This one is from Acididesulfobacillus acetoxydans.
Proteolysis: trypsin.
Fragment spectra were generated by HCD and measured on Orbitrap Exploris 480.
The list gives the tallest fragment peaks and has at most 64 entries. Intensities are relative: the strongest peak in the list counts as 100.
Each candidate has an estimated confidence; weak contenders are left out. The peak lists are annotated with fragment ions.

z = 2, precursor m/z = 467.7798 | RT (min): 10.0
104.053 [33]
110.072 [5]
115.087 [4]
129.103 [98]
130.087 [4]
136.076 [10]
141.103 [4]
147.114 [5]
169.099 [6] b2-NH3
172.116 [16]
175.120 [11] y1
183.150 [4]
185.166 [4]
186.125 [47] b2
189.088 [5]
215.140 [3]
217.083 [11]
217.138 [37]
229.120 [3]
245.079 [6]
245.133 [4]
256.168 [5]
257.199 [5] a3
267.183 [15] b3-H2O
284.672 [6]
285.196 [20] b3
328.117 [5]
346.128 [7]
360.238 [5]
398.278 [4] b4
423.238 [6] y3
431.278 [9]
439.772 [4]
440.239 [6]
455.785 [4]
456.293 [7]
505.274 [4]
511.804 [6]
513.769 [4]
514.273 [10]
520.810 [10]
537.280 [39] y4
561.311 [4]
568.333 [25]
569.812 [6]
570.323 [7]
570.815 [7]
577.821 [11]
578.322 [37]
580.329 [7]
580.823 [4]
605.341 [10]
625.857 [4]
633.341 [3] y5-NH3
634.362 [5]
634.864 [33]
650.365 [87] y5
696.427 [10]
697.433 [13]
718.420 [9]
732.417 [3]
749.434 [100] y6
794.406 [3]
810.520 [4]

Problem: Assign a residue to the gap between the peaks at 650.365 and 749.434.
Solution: Delta = 99.069; match: valine (V) (residue mass 99.068).

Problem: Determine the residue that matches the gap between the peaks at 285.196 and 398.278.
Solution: gap=113.082; residue=leucine or isoleucine (L/I); residue mass=113.084

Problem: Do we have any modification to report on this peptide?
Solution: Negative.

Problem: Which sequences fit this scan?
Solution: GKVINTFR
Posterior probability: 0.99

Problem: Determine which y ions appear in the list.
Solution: y1, y3, y4, y5 and y6.